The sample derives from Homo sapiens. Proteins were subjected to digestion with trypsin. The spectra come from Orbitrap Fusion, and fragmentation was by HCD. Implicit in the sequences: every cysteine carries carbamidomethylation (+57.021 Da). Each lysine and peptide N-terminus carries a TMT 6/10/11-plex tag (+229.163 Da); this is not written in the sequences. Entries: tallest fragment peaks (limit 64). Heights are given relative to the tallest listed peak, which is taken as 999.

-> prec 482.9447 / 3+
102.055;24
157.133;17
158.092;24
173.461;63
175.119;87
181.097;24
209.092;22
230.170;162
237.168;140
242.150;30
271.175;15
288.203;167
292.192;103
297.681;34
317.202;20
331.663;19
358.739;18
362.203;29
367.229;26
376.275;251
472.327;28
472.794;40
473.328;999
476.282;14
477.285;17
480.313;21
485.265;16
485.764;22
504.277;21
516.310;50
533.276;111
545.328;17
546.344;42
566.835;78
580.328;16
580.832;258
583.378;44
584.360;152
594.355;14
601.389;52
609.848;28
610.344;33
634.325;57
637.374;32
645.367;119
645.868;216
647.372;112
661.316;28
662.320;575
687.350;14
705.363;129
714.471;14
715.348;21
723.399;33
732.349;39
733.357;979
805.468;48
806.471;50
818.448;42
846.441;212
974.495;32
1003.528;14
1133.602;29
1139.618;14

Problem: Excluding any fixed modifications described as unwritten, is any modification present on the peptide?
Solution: None.

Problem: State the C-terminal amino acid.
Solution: K (lysine).

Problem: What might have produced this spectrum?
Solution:
1. SSEEAIQPK (0.99)

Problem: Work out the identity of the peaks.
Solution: 473.328 = y2+, 733.357 = b5+, 662.320 = b4+, 376.275 = y1+, 846.441 = b6+, 230.170 = intact tag, 584.360 = y3-NH3+, 237.168 = y2++, 705.363 = a5+, 533.276 = b3+, 634.325 = a4+, 601.389 = y3+, 583.378 = y3-H2O+, 818.448 = a6+, 974.495 = b7+, 242.150 = IQ internal, 102.055 = immonium E, 715.348 = b5-H2O+, 317.202 = b1+, 714.471 = y4+

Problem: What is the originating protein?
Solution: Thioredoxin domain-containing protein 2 (TXNDC2, Q86VQ3), residues 197 to 205.